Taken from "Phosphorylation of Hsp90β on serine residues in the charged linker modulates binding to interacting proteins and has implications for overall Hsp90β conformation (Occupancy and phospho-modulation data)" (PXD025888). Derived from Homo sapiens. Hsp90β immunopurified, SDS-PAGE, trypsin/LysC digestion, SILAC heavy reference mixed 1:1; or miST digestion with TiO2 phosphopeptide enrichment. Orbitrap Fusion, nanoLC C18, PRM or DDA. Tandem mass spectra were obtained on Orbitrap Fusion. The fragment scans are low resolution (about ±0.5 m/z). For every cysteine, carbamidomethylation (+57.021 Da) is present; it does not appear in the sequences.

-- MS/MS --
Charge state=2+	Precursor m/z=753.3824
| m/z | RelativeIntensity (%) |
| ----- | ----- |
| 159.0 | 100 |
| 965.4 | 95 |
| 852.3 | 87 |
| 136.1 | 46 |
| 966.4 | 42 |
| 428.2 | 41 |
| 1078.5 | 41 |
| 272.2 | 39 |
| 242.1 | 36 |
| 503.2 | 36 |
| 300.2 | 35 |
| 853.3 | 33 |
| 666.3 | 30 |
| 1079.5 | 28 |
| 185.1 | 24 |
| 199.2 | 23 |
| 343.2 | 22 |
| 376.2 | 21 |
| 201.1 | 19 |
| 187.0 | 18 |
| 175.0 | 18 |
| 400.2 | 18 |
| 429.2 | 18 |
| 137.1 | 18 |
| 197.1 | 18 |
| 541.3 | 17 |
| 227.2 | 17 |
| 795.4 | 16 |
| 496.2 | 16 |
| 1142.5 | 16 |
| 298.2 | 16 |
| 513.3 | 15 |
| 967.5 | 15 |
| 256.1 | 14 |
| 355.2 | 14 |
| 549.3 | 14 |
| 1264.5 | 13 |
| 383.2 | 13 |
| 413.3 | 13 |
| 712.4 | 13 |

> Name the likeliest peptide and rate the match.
{"GALWILGEYCSTK[Label:13C(6)15N(2)]": 0.99}

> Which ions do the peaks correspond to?
ion	m/z
Y immonium	136.1
W immonium	159.0
b3	242.1
y2	256.1
y3	343.2
a4	400.2
b4	428.2
y4	503.2
a5	513.3
b5	541.3
y5	666.3
y6	795.4
y7	852.3
y7 isotope	853.3
y8	965.4
y8 isotope	966.4
y9	1078.5
y9 isotope	1079.5
y10	1264.5

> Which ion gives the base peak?
The identity of the m/z 159.0 peak is W immonium: the immonium ion of tryptophan.